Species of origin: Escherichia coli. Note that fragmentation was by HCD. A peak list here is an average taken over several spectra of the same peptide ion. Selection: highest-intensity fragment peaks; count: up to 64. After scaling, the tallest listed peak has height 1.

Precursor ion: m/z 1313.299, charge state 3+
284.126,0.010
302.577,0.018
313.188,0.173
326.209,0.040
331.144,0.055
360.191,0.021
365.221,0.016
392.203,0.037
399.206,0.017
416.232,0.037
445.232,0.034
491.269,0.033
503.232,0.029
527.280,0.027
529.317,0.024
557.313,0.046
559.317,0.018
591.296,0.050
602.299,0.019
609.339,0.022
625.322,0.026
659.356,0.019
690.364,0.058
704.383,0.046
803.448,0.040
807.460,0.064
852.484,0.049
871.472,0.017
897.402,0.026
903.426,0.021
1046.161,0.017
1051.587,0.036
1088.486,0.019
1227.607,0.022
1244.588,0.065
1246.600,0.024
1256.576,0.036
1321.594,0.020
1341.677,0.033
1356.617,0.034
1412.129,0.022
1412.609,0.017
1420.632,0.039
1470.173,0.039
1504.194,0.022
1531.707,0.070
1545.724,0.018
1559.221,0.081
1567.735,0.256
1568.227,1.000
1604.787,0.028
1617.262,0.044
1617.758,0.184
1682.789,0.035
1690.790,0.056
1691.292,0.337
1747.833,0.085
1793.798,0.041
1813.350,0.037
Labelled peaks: 1088.486 -> y11 | 1244.588 -> y12 +R | 1531.707 -> y15 +ATD | 1793.798 -> y17 +FD | 897.402 -> y17²⁺ | 1256.576 -> y23²⁺ | 1356.617 -> y25²⁺ +AE | 1420.632 -> y26²⁺ +Q | 1470.173 -> y27²⁺ +V | 1568.227 -> y29²⁺ +PV | 1617.758 -> y30²⁺ +V | 1691.292 -> y31²⁺ +F | 1747.833 -> y32²⁺ +I | 1813.350 -> y33²⁺ +M | 313.188 -> b3 +IAQ | 557.313 -> b5 +MI | 704.383 -> b6 +F | 803.448 -> b7 +V | 1412.129 -> y26-NH3²⁺ | 1559.221 -> y29-H2O²⁺ | 1682.789 -> y31-NH3²⁺ | 529.317 -> a5 | 331.144 -> int(AQM) | 392.203 -> int(MIF) | 491.269 -> int(MIFV) | 1412.609 -> y26-NH3²⁺+i
Proposed sequence: IAQMIFVPVVQAEFN[+0.9840]LVEDFDATDRGEGGFGHSGRQ - 90%
Modified residues: deamidation on N15
Bond coverage: 13 of 35
From protein: Deoxyuridine 5'-triphosphate nucleotidohydrolase (dut, P06968)
Stretches of unproven order: I1-Q3, P8-V9, A12-E13, F14-D19, F20-D21, A22-D24, G26-Q36